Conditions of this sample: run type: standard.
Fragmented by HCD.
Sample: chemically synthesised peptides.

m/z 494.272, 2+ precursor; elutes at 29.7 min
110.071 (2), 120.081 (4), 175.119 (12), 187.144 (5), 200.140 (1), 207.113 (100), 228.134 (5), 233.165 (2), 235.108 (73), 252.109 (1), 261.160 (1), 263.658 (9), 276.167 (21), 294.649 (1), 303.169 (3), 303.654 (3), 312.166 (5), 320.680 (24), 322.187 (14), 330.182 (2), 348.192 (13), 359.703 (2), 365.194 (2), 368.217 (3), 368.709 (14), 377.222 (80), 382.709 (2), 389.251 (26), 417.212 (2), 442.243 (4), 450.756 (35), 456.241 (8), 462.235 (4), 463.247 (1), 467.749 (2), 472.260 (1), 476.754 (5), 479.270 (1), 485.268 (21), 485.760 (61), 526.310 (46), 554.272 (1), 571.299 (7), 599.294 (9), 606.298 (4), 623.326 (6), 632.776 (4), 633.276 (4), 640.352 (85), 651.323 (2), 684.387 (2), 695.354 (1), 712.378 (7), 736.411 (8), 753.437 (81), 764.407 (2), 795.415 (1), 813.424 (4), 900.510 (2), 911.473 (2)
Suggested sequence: SFLNHLTR
Estimated probability: 99%
PTMs: none
Calculated mass: 986.5298 Da
Matched intensity: 92%
Neutral mass: 986.529 Da
Marked peaks: y1 (175.119), y2 (276.167), y3 (389.251), y4 (526.310), y4++ (263.658), y5 (640.352), y5++ (320.680), y6 (753.437), y6++ (377.222), y7 (900.510), y7++ (450.756), b2 (235.108), b3 (348.192), b4 (462.235), b5 (599.294), b6 (712.378), b7 (813.424), y5-NH3 (623.326), y5-NH3++ (312.166), y6-NH3 (736.411), y6-H2O++ (368.217), y6-NH3++ (368.709), y7-NH3++ (442.243), b3-H2O (330.182), b6-NH3 (695.354), b7-H2O (795.415), a2 (207.113), a5 (571.299), a6 (684.387), precursor-H2O++ (485.268), precursor-NH3++ (485.760), internal LN-CO (200.140), internal LN (228.134), internal FL-CO (233.165), internal NH (252.109), internal FL (261.160), internal LNH (365.194), imm H (110.071), imm F (120.081)